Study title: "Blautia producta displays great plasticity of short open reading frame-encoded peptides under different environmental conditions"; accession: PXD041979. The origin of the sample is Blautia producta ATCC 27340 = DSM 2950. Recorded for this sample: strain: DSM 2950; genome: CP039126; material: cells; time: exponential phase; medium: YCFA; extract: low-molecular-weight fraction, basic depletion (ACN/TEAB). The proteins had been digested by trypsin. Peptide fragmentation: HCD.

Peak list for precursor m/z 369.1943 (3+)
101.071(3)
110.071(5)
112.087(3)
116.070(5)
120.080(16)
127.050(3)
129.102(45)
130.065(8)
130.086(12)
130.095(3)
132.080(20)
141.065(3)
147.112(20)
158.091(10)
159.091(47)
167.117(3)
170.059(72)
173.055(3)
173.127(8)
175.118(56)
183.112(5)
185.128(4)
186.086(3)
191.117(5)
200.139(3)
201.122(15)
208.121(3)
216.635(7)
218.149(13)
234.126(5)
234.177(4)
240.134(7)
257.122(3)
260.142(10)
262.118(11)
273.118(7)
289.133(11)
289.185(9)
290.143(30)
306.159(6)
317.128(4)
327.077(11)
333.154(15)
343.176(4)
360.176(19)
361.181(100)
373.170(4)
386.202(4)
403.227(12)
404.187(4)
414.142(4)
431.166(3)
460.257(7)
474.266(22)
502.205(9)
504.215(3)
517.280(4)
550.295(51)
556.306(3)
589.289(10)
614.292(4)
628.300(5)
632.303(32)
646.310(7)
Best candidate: KMTVGDLADR (99%)
Mods: none; Error: +1.2 ppm; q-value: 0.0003; Protein: Helix-turn-helix transcriptional regulator (GXM18_18640, A0ABX6JGL8); Position in protein: 17-26
Fragment annotation: 112.087 is imm R-17 | 158.091 is y1-17 | 175.118 is y1 | 260.142 is b2 | 273.118 is y2-17 | 290.143 is y2 | 343.176 is b3-18 | 361.181 is y3 | 373.170 is internal TVGD | 460.257 is b4 | 474.266 is y4 | 517.280 is b5 | 589.289 is y5 | 614.292 is b6-18 | 628.300 is y6-18 | 632.303 is b6 | 646.310 is y6